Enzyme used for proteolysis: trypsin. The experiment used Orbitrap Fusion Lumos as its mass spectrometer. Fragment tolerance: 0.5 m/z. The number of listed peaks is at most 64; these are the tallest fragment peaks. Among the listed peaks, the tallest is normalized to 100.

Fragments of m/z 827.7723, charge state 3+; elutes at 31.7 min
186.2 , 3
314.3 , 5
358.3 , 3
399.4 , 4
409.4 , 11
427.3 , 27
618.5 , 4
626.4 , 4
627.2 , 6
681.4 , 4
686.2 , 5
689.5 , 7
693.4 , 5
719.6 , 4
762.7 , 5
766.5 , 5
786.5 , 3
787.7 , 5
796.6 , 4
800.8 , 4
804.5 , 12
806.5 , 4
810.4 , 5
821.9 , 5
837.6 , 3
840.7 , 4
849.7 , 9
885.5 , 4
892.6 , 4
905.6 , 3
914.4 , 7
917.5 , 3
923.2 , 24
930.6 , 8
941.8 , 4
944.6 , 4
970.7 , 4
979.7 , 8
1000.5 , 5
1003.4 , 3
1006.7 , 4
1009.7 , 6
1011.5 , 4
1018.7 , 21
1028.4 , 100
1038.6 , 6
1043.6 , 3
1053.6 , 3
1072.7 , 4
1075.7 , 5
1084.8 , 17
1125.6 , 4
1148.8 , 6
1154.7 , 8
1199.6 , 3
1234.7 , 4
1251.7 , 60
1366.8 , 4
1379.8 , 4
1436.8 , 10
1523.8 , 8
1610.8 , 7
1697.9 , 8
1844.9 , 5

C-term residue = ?
Arginine, R.

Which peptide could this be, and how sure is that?
GQKLPIFSSSGQPHSQLAMQIAR, 99%

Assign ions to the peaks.
b2 186.2, b3 314.3, b4-H2O 409.4, b4 427.3, y5 618.5, y11²⁺ 626.4, y12-H2O²⁺ 681.4, y6 689.5, y14²⁺ 762.7, y16²⁺ 849.7, y17²⁺ 923.2, y8 930.6, y18²⁺ 979.7, y9-NH3 1000.5, y19²⁺ 1028.4, y20-H2O²⁺ 1075.7, y20²⁺ 1084.8, y21²⁺ 1148.8, y10 1154.7, y11-NH3 1234.7, y11 1251.7, y12 1379.8, y13 1436.8, y14 1523.8, y15 1610.8, y16 1697.9, y17 1844.9

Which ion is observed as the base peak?
Peak at m/z 1028.4, assigned y19²⁺: the last 19 residues (PIFSSSGQPHSQLAMQIAR), charge 2+.